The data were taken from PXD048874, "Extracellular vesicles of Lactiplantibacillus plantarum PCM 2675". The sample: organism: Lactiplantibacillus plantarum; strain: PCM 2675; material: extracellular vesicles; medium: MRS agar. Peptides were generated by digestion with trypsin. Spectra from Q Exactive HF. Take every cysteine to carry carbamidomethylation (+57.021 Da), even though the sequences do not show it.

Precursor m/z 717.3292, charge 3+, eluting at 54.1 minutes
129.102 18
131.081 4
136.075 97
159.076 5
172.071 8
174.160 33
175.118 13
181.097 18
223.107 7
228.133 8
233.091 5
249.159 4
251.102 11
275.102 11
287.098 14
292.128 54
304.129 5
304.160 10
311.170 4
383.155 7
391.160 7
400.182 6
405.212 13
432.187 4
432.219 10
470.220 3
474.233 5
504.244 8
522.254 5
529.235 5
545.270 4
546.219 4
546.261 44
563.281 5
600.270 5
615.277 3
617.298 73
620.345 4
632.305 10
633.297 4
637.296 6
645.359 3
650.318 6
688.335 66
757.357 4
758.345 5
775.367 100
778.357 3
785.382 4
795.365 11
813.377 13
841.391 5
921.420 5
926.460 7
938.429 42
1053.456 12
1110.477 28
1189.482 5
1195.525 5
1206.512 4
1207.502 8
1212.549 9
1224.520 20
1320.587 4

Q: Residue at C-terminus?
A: Residue: arginine (R).

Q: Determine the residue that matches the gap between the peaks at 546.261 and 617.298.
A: Gap: 71.037 | Match: alanine (A) | Residue mass: 71.037

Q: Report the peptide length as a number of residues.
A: 19 residues in total.

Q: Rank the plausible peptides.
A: YQLSASYLNGDYSAANQER (prob. 99%)

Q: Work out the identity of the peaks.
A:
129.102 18 unknown
131.081 4 int SA-CO
136.075 97 imm Y
159.076 5 int SA
172.071 8 int NG
174.160 33 unknown
175.118 13 y1
181.097 18 unknown
223.107 7 int SY-CO
228.133 8 int LN
233.091 5 int SY-H2O
249.159 4 unknown
251.102 11 int SY
275.102 11 b2-NH3
287.098 14 int NGD
292.128 54 b2
304.129 5 unknown
304.160 10 y2
311.170 4 unknown
383.155 7 unknown
391.160 7 unknown
400.182 6 int LNGD
405.212 13 b3
432.187 4 unknown
432.219 10 y3
470.220 3 unknown
474.233 5 b4-H2O
504.244 8 unknown
522.254 5 unknown
529.235 5 y4-NH3
545.270 4 b5-H2O
546.219 4 unknown
546.261 44 y4
563.281 5 b5
600.270 5 y5-NH3
615.277 3 unknown
617.298 73 y5
620.345 4 unknown
632.305 10 b6-H2O
633.297 4 unknown
637.296 6 unknown
645.359 3 unknown
650.318 6 b6
688.335 66 y6
757.357 4 y7-H2O
758.345 5 y7-NH3
775.367 100 y7
778.357 3 unknown
785.382 4 a7
795.365 11 b7-H2O
813.377 13 b7
841.391 5 unknown
921.420 5 unknown
926.460 7 b8
938.429 42 y8
1053.456 12 y9
1110.477 28 y10
1189.482 5 unknown
1195.525 5 b11-NH3
1206.512 4 y11-H2O
1207.502 8 y11-NH3
1212.549 9 b11
1224.520 20 y11
1320.587 4 y12-NH3

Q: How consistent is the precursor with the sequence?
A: Calc. m/z 717.3310, error -2.5 ppm.